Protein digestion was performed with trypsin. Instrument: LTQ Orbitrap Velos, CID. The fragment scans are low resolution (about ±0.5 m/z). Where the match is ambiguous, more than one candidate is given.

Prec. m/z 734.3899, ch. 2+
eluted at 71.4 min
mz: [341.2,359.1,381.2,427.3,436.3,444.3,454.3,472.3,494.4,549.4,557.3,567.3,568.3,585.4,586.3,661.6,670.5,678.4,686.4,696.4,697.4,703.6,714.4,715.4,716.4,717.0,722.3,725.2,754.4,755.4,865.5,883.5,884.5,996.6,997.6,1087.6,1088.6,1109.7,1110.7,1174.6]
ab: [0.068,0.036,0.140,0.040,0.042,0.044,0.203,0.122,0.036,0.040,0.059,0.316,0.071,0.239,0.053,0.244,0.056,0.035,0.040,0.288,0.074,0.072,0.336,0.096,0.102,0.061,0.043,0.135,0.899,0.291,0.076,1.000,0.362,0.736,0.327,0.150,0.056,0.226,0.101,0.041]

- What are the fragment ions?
  381.2 [y3 +SFK] | 494.4 [y4 +L] | 754.4 [y6 +PY] | 883.5 [y7 +E] | 996.6 [y8 +L] | 1109.7 [y9 +L] | 670.5 [y11^2 +TE] | 359.1 [b4] | 472.3 [b5 +L] | 585.4 [b6 +L] | 714.4 [b7 +E] | 1087.6 [b10 +PYL] | 1174.6 [b11 +S] | 865.5 [y7-H2O] | 661.6 [y11-H2O^2] | 341.2 [b4-H2O] | 454.3 [b5-H2O] | 567.3 [b6-H2O] | 696.4 [b7-H2O] | 444.3 [a5] | 557.3 [a6] | 686.4 [a7] | 725.2 [parent-H2O^2] | 586.3 [b6 isotope] | 697.4 [b7-H2O isotope] | 715.4 [b7 isotope] | 755.4 [y6 isotope] | 884.5 [y7 isotope] | 997.6 [y8 isotope] | 1088.6 [b10 isotope] | 1110.7 [y9 isotope]

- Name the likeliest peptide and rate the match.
  AGTELLEPYLSFK
Estimated confidence: high, 99%